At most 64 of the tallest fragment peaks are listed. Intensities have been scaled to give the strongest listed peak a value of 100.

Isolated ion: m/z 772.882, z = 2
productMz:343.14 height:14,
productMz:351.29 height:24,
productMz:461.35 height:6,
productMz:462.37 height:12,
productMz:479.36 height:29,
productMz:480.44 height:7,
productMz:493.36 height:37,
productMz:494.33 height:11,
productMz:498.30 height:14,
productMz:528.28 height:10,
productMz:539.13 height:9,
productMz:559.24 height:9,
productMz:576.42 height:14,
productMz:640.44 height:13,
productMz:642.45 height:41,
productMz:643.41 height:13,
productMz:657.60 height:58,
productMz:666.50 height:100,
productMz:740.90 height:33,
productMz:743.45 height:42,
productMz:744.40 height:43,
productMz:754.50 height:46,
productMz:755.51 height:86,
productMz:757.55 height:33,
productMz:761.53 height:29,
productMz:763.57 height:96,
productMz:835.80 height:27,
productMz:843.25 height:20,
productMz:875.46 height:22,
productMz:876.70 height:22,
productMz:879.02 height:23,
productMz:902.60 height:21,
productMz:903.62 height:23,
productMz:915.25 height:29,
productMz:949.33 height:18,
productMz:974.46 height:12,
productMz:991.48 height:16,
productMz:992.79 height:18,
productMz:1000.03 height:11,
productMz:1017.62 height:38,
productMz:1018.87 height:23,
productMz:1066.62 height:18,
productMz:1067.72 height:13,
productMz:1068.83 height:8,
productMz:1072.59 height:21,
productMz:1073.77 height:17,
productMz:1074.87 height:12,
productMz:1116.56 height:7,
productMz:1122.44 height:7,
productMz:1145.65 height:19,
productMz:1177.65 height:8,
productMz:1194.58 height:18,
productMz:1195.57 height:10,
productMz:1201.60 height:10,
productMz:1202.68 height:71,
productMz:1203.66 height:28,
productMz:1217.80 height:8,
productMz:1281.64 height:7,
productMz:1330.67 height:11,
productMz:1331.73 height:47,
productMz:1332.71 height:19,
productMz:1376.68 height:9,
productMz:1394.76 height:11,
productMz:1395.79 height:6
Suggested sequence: NVEGQDM[+15.9949]LYQSLK[+4.0251] [very high]
Modifications: oxidation on M7 and a SILAC label on K13
Monoisotopic mass: 1543.7490 Da
Intensity explained: 51%
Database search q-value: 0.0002
Observed mass: 1543.749 Da
Stretches of unproven order: N1-V2
Annotation: 351.29 = y3 | 479.36 = y4 | 642.45 = y5 | 755.51 = y6 | 902.60 = y7 | 1017.62 = y8 | 1145.65 = y9 | 1202.68 = y10 | 1331.73 = y11 | 666.50 = y11++ | 343.14 = b3 | 528.28 = b5 | 1066.62 = b9 | 1194.58 = b10 | 1281.64 = b11 | 1394.76 = b12 | 461.35 = y4-H2O | 462.37 = y4-NH3 | 1177.65 = b10-NH3 | 1376.68 = b12-H2O | 875.46 = a8 | 763.57 = parent-H2O++ | 480.44 = y4 M+1 | 1067.72 = b9 M+1 | 1195.57 = b10 M+1 | 1203.66 = y10 M+1 | 1332.71 = y11 M+1 | 1395.79 = b12 M+1

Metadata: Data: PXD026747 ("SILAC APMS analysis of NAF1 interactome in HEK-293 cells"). Species of origin: Homo sapiens. Sample details: strain: Flp-In T-REx 293; material: cells; time: 3 h induction. Protein digestion was performed with trypsin. The instrument was LTQ Orbitrap Elite. Fragment masses are of low resolution, good to about 0.5 m/z.